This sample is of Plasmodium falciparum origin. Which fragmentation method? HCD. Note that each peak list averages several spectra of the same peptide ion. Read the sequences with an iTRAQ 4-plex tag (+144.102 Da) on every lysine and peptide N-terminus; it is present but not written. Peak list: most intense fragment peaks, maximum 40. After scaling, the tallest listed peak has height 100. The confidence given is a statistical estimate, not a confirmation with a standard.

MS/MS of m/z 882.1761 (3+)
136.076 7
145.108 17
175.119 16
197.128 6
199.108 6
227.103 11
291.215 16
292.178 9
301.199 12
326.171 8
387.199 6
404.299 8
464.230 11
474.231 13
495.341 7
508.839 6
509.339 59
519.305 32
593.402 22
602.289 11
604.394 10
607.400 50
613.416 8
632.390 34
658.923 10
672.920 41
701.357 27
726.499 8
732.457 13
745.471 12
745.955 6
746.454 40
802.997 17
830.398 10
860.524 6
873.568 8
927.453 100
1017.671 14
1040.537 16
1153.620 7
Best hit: FLNLIKPVMFLLPEVQSPDR, 99%
PTMs: only the fixed ones
Molecular formula: C119[13C]6H202N28[15N]2O30S
Bonds covered: 16 of 19
Peak labels:
145.108: whole tag
175.119: y1
197.128: internal PV
199.108: internal PE-CO
227.103: internal PE
292.178: b1
326.171: internal PEV
387.199: y3
464.230: y8^2
474.231: y4
509.339: b6^2
519.305: b3
602.289: y5
604.394: a4
607.400: b8^2
613.416: internal NLIK
632.390: b4
672.920: b9^2
701.357: y6
745.471: b5
746.454: b10^2
802.997: b11^2
830.398: y7
927.453: y8
1017.671: b6
1040.537: y9
1153.620: y10